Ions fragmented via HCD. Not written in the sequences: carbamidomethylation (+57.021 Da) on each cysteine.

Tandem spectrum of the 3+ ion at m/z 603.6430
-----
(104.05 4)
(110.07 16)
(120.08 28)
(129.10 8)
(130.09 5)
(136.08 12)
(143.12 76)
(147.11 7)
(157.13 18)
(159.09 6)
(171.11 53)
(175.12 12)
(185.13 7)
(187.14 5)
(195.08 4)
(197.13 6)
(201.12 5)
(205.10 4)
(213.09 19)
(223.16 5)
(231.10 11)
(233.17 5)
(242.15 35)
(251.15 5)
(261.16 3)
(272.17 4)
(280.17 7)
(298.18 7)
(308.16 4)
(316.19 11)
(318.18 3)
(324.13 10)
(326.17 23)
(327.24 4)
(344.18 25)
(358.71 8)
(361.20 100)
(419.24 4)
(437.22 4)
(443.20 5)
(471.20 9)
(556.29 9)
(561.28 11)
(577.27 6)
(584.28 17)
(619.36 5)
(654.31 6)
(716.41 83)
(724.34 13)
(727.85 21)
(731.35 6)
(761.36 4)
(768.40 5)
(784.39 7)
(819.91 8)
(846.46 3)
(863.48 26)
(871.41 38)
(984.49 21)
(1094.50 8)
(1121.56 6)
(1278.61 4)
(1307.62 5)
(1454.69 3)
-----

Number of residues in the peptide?
A total of 15 residues.

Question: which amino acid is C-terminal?
Residue: arginine (R).

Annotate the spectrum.
175.12 is y1; 361.20 is y2; 577.27 is y4; 724.34 is y5; 871.41 is y6; 984.49 is y7; 1121.56 is y8; 561.28 is y8++; 1307.62 is y10; 654.31 is y10++; 1454.69 is y11; 727.85 is y11++; 784.39 is y12++; 819.91 is y13++; 171.11 is b2; 242.15 is b3; 143.12 is a2; 157.13 is internal LA-CO; 185.13 is internal LA; 205.10 is internal FG; 223.16 is internal HL-CO; 233.17 is internal IF-CO; 251.15 is internal HL; 261.16 is internal IF; 318.18 is internal IFG; 324.13 is internal GEH; 437.22 is internal GEHL; 471.20 is internal FGEH; 110.07 is immonium H; 120.08 is immonium F; 159.09 is immonium W

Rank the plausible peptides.
1. GLAIFGEHLFFTDWR: firm

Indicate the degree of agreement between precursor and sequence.
From the calculated m/z, 603.6421, an error of +1.4 ppm follows.

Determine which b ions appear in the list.
b2 and b3.

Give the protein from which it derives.
Low-density lipoprotein receptor-related protein 2 (LRP2, P98164), residues 918 to 932.

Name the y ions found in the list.
y1, y2, y4, y5, y6, y7, y8, y10, y11, y12 and y13.